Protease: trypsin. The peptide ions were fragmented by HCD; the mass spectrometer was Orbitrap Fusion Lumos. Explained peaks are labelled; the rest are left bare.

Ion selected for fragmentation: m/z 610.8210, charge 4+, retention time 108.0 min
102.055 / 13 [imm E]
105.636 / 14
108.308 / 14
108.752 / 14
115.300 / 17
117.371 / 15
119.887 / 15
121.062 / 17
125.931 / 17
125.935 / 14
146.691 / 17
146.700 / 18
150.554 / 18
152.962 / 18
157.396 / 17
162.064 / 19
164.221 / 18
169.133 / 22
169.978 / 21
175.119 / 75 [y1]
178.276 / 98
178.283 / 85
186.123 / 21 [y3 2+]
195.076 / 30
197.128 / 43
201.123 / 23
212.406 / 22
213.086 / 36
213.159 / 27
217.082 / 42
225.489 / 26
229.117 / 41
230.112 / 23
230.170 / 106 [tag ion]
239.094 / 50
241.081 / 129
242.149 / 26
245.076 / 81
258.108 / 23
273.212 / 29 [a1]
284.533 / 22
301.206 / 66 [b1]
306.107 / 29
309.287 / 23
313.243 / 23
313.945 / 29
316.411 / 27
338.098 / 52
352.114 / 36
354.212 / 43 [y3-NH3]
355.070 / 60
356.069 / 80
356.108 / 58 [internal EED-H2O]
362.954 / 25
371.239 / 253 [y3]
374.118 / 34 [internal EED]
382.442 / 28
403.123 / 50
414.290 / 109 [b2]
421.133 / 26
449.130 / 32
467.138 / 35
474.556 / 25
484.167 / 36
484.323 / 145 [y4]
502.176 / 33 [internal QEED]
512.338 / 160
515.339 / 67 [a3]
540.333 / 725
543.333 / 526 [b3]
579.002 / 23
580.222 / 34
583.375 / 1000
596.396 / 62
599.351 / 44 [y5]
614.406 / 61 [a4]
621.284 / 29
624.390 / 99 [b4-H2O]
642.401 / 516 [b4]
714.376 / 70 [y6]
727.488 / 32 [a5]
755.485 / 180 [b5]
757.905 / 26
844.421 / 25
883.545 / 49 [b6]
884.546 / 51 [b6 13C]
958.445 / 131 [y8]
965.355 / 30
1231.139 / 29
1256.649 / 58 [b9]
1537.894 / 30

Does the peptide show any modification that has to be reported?
Yes, it is modified: a TMT 6/10/11-plex tag on the N-terminus.

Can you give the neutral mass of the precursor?
2439.255 Da; that is (m/z − 1.00728) times 4.

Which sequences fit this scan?
1. (+229.16)-ALEVLQEEDLIDEDDIPVR (prob. 99%)